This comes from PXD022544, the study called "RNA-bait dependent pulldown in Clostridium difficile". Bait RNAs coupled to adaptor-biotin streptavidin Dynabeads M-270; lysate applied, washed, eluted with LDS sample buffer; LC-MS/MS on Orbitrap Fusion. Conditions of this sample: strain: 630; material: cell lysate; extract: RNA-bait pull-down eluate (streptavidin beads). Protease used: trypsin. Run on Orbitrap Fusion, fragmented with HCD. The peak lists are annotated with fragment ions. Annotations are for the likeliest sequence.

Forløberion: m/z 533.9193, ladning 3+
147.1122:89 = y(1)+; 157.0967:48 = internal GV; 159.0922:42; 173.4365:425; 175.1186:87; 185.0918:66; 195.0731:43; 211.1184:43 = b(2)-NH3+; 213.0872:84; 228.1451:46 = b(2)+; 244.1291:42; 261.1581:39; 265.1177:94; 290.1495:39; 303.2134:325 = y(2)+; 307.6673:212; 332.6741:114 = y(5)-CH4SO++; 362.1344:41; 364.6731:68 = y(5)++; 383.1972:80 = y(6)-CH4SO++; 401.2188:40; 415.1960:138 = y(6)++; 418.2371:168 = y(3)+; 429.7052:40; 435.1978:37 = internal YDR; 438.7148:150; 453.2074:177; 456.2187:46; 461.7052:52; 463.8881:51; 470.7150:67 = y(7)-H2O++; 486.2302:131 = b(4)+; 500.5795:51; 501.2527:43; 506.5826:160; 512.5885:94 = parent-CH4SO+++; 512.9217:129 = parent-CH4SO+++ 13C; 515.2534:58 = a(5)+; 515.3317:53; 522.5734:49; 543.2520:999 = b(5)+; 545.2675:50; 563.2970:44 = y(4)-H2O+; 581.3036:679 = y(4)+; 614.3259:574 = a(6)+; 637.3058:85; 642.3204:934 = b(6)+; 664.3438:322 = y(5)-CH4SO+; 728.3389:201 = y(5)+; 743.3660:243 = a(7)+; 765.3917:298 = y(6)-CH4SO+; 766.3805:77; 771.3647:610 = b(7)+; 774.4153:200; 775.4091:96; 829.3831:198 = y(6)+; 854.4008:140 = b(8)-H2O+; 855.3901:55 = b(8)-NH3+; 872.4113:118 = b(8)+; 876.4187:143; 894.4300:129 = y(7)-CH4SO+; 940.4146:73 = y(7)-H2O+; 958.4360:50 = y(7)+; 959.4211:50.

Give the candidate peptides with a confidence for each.
AREEGVETM[+15.9949]YDRK, very strong

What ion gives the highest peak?
The ion b(5)+ accounts for m/z 543.2520: the first 5 residues (AREEG), charge 1+.

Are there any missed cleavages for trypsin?
Yes; the enzyme missed 2, after R2 and R12.

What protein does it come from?
Carbon monoxide dehydrogenase (cooS1, Q189R4), residues 19 to 31.